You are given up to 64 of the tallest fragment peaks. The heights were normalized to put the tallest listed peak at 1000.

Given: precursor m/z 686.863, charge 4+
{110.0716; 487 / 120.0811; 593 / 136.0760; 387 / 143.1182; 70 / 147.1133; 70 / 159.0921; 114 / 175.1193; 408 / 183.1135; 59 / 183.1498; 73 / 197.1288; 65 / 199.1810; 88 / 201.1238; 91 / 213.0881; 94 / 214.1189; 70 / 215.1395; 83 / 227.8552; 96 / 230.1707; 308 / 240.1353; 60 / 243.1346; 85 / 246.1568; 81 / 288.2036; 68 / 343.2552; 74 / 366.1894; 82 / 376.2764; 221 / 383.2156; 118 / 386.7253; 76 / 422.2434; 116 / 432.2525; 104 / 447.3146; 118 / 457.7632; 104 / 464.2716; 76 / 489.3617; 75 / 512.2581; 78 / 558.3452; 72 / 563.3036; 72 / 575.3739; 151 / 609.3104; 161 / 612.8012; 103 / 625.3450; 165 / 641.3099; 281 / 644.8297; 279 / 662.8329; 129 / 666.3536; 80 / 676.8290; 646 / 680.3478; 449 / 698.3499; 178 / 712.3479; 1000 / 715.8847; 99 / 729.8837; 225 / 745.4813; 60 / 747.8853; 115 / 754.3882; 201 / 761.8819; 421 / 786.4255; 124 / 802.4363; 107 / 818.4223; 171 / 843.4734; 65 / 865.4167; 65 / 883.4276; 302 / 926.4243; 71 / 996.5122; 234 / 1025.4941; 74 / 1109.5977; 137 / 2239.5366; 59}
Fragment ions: {"175.1193": "y1 +R", "246.1568": "y2 +A", "383.2156": "y3 +H", "512.2581": "y4 +E", "625.3450": "y5 +L", "754.3882": "y6 +E", "883.4276": "y7 +E", "996.5122": "y8 +L", "1109.5977": "y9 +L", "612.8012": "b9++", "641.3099": "b10++ +G", "676.8290": "b11++ +A", "712.3479": "b12++ +A", "761.8819": "b13++ +V", "818.4223": "b14++ +L", "366.1894": "y3-NH3", "865.4167": "y7-H2O", "215.1395": "int(LE-CO)", "243.1346": "int(LE)", "110.0716": "H immonium", "120.0811": "F immonium", "230.1707": "intact tag"}
Interpretation: [+229.1629]-SRDGFVM[+15.9949]GEGAAVLLLEELEHAR
Probability: 0.99
PTMs: a TMT 6/10/11-plex tag on the N-terminus and oxidation on M7; Calculated mass: 2743.4166 Da; Explained intensity: 55%; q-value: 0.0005

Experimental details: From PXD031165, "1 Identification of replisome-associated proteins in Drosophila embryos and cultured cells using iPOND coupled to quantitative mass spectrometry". The sample material stems from Drosophila melanogaster. Experimental condition: extract: iPOND streptavidin pull-down of EdU-labelled nascent chromatin; multiplexed conditions: EdU pulse and thymidine chase replicates. The enzyme used for digestion was trypsin. Peptide fragmentation: HCD.